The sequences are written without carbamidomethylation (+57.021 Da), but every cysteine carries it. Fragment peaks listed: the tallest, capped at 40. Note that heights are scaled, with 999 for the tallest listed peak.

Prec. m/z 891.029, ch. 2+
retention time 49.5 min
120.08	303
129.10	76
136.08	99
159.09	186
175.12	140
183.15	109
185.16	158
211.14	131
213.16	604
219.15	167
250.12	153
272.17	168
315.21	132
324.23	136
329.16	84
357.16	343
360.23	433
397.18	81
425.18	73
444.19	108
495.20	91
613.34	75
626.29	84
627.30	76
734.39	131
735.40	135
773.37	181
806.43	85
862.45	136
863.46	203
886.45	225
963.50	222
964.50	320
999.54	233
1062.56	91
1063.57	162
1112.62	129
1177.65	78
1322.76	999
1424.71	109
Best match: LVFVPLLLLCNVQPR
Confidence: very strong
Next best: nothing close
PTMs: only the fixed ones
Chemical formula: C84H141N21O19S
Calculated mass: 1780.0433 Da
Matched intensity: 54%
Bonds covered: 10 of 14
Observed mass: 1780.043 Da
Order not shown by the fragments: L1-V2, P5-L6, N11-Q13
Fragment annotation: 175.12 is y1; 272.17 is y2; 613.34 is y5; 773.37 is y6; 886.45 is y7; 999.54 is y8; 1112.62 is y9; 1322.76 is y11; 213.16 is b2; 360.23 is b3; 185.16 is a2; 183.15 is int. PL-28; 211.14 is int. PL; 324.23 is int. PLL; 120.08 is imm(F)

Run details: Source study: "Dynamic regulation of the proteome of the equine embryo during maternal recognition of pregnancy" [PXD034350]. Taxonomy: Equus caballus. Recorded for this sample: material: embryo (conceptus). The digest was prepared with trypsin. The spectra come from Q Exactive HF, and fragmentation was by HCD.